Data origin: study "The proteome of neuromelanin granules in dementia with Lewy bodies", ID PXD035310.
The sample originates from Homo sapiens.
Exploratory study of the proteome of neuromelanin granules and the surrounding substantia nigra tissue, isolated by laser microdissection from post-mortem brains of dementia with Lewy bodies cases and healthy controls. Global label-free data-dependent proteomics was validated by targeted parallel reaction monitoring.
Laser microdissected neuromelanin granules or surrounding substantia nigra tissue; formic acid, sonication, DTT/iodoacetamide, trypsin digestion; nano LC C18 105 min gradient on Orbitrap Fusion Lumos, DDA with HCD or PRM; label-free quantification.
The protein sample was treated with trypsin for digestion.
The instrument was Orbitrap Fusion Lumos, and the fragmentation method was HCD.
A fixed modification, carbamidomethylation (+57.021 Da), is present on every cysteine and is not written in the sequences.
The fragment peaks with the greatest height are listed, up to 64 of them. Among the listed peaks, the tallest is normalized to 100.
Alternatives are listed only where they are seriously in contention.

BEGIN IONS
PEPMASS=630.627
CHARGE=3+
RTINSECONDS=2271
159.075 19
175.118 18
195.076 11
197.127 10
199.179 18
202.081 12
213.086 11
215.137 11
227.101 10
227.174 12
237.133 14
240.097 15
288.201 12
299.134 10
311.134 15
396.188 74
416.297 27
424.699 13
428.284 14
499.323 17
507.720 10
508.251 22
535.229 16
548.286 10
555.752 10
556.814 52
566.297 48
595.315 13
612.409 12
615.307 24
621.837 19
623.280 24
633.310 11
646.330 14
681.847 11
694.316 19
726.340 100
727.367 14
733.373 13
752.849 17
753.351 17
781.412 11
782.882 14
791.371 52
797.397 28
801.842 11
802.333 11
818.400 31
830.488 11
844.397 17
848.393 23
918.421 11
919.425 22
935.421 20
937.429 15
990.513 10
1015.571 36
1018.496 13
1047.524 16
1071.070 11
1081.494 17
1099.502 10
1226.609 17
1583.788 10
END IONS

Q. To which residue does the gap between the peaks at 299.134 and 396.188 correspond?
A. The peaks are 97.054 apart, matching proline (P) with residue mass 97.053.

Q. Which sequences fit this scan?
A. SGPGPGLGSGSTSGPADSVM[Oxidation]R - 0.99

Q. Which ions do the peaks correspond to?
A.
175.118,y1+
202.081,GSG internal
299.134,b4+
396.188,b5+
424.699,y8++
508.251,y4+
548.286,b7-H2O+
566.297,b7+
623.280,y5+
694.316,y6+
727.367,y7-CH4SO+
791.371,y7+
848.393,y8+
935.421,y9+
937.429,b12-H2O+
1081.494,b14-H2O+
1099.502,b14+

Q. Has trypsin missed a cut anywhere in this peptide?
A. Missed cleavages: none.